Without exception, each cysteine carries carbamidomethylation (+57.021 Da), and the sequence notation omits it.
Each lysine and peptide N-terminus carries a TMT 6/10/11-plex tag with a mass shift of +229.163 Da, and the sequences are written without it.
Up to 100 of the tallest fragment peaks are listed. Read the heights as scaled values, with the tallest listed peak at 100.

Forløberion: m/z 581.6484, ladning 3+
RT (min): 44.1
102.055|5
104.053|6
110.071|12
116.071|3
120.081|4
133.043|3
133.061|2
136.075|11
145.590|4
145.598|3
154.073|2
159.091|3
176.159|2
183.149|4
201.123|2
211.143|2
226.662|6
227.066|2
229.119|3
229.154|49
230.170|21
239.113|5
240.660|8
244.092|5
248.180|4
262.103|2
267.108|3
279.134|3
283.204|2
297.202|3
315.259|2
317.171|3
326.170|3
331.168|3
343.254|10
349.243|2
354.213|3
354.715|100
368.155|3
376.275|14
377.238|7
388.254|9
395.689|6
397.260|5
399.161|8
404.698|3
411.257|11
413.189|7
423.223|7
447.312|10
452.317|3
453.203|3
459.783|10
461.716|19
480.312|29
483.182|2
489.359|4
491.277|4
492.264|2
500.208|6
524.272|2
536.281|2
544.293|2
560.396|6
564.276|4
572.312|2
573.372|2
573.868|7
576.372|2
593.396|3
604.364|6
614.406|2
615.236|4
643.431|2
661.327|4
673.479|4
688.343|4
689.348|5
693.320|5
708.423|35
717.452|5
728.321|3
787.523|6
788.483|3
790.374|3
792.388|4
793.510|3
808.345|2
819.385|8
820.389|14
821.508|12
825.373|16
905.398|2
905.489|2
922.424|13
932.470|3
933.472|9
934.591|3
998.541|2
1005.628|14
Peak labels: 133.061 is y(1)+, 262.103 is y(2)+, 399.161 is y(3)+, 500.208 is y(4)+, 615.236 is y(5)+, 728.321 is y(6)+, 825.373 is y(7)+, 413.189 is y(7)++, 922.424 is y(8)+, 461.716 is y(8)++, 343.254 is b(1)+, 480.312 is b(2)+, 240.660 is b(2)++, 593.396 is b(3)+, 297.202 is b(3)++, 708.423 is b(4)+, 354.715 is b(4)++, 821.508 is b(5)+, 411.257 is b(5)++, 459.783 is b(6)++, 244.092 is y(2)-H2O+, 483.182 is y(4)-NH3+, 808.345 is y(7)-NH3+, 905.398 is y(8)-NH3+, 453.203 is y(8)-NH3++, 315.259 is a(1)+, 452.317 is a(2)+, 793.510 is a(5)+, 183.149 is LP-CO internal, 201.123 is ID-CO internal, 211.143 is LP internal, 229.119 is ID internal, 239.113 is TH internal, 267.108 is HE internal, 326.170 is DLP internal, 368.155 is THE internal, 423.223 is DLPP internal, 524.272 is PPLDT internal, 564.276 is PLDTH internal, 661.327 is PPLDTH internal, 693.320 is PLDTHE internal, 102.055 is imm E, 110.071 is imm H, 230.170 is cleaved tag
Possible sequences:
* LHIDLPPLDTHEN - high
Calculated monoisotopic mass: 1741.9202 Da
Precursor error: +1.8 ppm
Measured neutral mass: 1741.923 Da

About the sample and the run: The sample material stems from Oceanidesulfovibrio marinus. The sample: run type: fraction series; strain: CS1; material: cells. Digest: trypsin. The peptide ions were fragmented by HCD; the mass spectrometer was Q Exactive Plus.